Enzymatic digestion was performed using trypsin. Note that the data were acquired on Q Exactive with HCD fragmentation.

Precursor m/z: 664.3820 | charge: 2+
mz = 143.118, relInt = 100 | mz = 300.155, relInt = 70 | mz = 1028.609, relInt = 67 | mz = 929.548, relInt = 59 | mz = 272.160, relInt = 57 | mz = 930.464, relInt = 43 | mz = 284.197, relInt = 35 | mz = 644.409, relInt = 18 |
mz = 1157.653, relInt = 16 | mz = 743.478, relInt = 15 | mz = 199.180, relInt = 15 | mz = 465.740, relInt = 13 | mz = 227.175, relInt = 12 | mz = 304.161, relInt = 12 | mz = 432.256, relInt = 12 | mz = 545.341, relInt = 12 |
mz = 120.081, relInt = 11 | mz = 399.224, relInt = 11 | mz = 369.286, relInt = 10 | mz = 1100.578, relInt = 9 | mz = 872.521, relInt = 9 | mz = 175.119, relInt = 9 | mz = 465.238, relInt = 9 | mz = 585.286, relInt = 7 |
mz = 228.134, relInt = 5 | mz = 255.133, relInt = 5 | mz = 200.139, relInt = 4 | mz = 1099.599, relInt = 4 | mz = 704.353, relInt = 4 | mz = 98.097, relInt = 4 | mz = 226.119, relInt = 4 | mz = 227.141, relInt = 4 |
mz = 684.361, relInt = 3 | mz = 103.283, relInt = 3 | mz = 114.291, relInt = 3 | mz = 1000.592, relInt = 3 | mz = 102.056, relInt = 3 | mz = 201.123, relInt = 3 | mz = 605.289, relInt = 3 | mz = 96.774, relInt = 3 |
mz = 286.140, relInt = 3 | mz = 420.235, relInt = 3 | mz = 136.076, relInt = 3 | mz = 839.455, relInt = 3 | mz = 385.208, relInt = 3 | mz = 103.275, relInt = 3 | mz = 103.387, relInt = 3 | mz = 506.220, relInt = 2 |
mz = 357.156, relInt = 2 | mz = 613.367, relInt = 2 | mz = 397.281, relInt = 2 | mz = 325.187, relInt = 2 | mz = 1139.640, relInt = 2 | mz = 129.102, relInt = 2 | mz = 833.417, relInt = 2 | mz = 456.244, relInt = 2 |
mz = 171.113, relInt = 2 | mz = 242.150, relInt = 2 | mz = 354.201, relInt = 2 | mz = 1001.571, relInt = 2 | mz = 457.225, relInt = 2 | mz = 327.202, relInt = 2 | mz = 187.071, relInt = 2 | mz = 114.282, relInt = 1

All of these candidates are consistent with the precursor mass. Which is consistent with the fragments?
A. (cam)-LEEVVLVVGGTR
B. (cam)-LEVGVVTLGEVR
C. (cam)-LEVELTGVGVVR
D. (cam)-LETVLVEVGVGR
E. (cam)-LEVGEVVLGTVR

The answer is E. The b and y ions that match come to 5 for A, 9 for B, 7 for C, 6 for D and 15 for E.

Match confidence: 85%
Ion assignments:
* 143.118 = a1
* 300.155 = b2
* 1028.609 = y10
* 929.548 = y9
* 272.160 = a2
* 644.409 = y6
* 1157.653 = y11
* 743.478 = y7
* 432.256 = y4
* 545.341 = y5
* 399.224 = b3
* 872.521 = y8
* 175.119 = y1
* 585.286 = b5
* 684.361 = b6
* 102.056 = immonium E
* 201.123 = int TV
* 286.140 = int EVG
* 385.208 = int VGEV
* 1139.640 = y11-H2O
* 456.244 = b4
* 171.113 = b1
* 187.071 = int GE